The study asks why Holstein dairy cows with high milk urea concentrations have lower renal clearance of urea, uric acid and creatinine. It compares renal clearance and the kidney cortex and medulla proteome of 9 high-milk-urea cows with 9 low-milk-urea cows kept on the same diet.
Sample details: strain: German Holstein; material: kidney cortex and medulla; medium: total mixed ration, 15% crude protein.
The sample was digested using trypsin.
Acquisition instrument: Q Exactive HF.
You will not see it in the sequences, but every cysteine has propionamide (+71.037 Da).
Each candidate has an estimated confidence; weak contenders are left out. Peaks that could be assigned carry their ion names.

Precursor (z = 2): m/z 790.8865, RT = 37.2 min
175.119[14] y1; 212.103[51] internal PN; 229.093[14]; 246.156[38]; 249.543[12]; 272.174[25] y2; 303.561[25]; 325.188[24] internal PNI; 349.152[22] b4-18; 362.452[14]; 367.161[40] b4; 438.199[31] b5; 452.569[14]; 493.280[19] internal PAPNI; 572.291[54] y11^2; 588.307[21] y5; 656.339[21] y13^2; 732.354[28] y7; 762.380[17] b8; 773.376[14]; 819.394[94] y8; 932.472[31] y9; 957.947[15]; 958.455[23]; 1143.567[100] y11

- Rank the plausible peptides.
  1. [Gln->pyro-Glu]-QASPAPNISSGSQTPR	confident, 99%

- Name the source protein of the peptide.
  Lipase maturation factor 2 (LMF2, A1L504), residues 683 to 698.

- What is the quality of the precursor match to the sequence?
  Using the theoretical m/z of 790.8868, one obtains an error of -0.4 ppm.

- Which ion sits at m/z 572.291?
  At m/z 572.291: y11^2, corresponding to the last 11 residues (PNISSGSQTPR), charge 2+.